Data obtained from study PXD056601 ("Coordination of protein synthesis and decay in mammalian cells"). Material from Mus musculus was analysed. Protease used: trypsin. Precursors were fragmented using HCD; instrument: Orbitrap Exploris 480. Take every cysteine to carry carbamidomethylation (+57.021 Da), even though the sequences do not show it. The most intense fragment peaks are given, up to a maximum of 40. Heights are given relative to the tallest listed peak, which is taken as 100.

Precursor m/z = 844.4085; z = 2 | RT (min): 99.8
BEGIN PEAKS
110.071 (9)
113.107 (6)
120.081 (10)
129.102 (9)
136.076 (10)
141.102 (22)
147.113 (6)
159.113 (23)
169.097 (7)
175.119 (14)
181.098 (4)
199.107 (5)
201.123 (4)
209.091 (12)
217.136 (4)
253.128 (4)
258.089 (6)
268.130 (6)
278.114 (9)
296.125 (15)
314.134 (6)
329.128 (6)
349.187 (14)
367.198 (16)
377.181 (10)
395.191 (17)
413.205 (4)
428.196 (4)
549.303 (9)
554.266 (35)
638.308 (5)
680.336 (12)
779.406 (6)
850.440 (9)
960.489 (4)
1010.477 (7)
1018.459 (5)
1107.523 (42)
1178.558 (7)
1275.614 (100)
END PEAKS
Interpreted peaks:
y1	175.119
y6	680.336
y7	779.406
y8	850.440
y9	1010.477
y10	1107.523
y10++	554.266
y11	1178.558
y12	1275.614
y12++	638.308
b3	314.134
b4	413.205
b2-H2O	209.091
b3-H2O	296.125
b4-H2O	395.191
a2	199.107
internal PA-CO	141.102
internal PA	169.097
internal PC	258.089
internal APC	329.128
internal SAAF	377.181
internal PCAV	428.196
internal PSVPAP	549.303
F immonium	120.081
Sequence: EPSVPAPCAVSAAFER, 99%
PTMs: only the fixed ones | Molecular formula: C73H114N20O24S | Precursor error: -0.7 ppm | Cleavages seen: 9 of 15 | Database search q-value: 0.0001